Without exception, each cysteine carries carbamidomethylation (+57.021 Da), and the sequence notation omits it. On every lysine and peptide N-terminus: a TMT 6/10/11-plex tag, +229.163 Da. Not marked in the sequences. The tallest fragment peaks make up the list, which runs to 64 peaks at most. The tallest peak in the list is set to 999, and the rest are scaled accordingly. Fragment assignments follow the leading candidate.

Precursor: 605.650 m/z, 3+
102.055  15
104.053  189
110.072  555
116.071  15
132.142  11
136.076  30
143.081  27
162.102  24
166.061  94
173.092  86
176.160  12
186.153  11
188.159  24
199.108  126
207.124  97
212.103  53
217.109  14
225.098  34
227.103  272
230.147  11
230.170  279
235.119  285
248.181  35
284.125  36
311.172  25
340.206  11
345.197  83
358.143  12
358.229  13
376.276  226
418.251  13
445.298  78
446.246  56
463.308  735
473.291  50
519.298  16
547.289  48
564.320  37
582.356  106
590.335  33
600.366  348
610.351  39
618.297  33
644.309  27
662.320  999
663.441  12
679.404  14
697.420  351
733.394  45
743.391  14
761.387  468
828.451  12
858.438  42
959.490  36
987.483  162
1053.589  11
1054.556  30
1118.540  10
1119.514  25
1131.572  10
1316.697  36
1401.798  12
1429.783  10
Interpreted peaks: 376.28 y(1) +K, 463.31 y(2) +S, 600.37 y(3) +H, 697.42 y(4) +P, 1054.56 y(7) +PEM, 345.20 b(1) +D, 446.25 b(2) +T, 547.29 b(3) +T, 662.32 b(4) +D, 761.39 b(5) +V, 858.44 b(6) +P, 987.48 b(7) +E, 445.30 y(2)-H2O, 582.36 y(3)-H2O, 679.40 y(4)-H2O, 340.21 y(4)-H2O^2+, 644.31 b(4)-H2O, 418.25 a(2), 519.30 a(3), 733.39 a(5), 959.49 a(7), 199.11 int(PE-CO), 207.12 int(PH-CO), 225.10 int(HS), 227.10 int(PE), 235.12 int(PH), 358.14 int(PEM), 102.06 imm E, 104.05 imm M, 110.07 imm H, 230.17 tag ion
Candidates, best first:
1. DTTDVPEMPHSK, near certain, 99%
PTMs: only the fixed ones | Elemental formula: C72[13C]8H129N17[15N]2O26S | Theoretical neutral mass: 1813.9286 Da | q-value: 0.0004 | Protein match: Tyrosine-protein kinase ABL1 (ABL1, P00519) | Residues the ladder does not order: none

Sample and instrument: This sample is of Homo sapiens origin. Sample details: material: lysate mix of HEK293, K-562, HepG2 cells and placenta; method: kinobeads pull-down, TMT labelled. The peptides come from proteins digested with trypsin.